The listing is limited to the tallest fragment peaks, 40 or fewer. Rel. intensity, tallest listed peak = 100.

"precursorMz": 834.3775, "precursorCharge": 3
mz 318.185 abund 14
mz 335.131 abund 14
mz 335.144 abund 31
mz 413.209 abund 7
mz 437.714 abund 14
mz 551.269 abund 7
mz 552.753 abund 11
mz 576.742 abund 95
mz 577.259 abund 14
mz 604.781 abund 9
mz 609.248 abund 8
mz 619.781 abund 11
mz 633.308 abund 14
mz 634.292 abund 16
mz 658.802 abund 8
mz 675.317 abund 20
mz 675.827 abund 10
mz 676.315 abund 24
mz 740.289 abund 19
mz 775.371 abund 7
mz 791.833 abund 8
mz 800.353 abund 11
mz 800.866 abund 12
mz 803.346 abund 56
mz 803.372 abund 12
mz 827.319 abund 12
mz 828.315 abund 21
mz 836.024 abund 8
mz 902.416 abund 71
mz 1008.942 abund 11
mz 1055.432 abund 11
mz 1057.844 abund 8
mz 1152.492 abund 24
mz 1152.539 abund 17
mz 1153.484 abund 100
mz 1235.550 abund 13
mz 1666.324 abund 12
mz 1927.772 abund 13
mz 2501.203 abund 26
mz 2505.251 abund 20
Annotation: y5 at 609.248 | y6 +M at 740.289 | y7 +S at 827.319 | y9 +DL at 1055.432 | y10 +P at 1152.492 | y10 2+ at 576.742 | y14 2+ at 800.353 | b7 at 803.346 | b8 +V at 902.416 | b12 2+ at 675.317 | y14-NH3 2+ at 791.833 | b10-H2O 2+ at 552.753
Peptide call: MHSINGYVYGNLPDLSMC[Carbamidomethyl]MGNK - 90%
PTMs: carbamidomethylation on C18
Elemental formula: C106H165N29O33S4
Precursor mass error: +4.0 ppm
Explained intensity: 42%
Bonds covered: 7 of 21
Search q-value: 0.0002
Measured neutral mass: 2500.111 Da

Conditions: The sample: extract: PBS wash with protease inhibitors. The digestion used trypsin. Which instrument? timsTOF Pro.